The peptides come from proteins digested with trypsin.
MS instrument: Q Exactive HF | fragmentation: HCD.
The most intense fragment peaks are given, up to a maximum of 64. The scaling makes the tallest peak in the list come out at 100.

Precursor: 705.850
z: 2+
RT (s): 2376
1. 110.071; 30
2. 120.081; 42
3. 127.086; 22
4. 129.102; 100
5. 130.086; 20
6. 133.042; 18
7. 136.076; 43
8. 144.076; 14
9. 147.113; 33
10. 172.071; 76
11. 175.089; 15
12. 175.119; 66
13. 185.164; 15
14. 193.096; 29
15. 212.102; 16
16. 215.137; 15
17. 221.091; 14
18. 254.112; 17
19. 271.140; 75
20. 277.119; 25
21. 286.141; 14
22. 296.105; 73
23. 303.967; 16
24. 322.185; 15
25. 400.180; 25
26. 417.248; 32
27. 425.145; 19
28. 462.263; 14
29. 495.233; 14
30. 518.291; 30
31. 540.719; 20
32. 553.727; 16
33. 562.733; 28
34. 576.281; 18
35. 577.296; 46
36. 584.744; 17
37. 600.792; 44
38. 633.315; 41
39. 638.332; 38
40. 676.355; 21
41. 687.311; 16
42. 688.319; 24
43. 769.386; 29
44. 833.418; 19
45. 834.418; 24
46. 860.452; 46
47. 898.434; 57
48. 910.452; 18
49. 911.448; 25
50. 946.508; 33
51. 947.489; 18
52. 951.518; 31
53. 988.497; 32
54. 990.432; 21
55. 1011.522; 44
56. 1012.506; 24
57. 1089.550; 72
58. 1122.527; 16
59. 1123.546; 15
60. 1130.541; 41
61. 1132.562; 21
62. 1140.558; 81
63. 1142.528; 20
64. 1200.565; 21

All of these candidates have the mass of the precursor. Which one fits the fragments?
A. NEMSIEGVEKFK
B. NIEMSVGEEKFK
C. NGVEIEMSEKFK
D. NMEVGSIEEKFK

Candidate C: NGVEIEMSEKFK. A count of matched b and y ions gives 1 for A, 1 for B, 8 for C and 1 for D.

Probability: 0.99
Assigned peaks:
m/z 147.113: y1
m/z 769.386: y6
m/z 898.434: y7
m/z 1011.522: y8
m/z 1140.558: y9
m/z 172.071: b2
m/z 271.140: b3
m/z 400.180: b4
m/z 129.102: y1-H2O
m/z 130.086: y1-NH3
m/z 254.112: b3-NH3
m/z 144.076: a2
m/z 286.141: int(GVE)
m/z 120.081: F immonium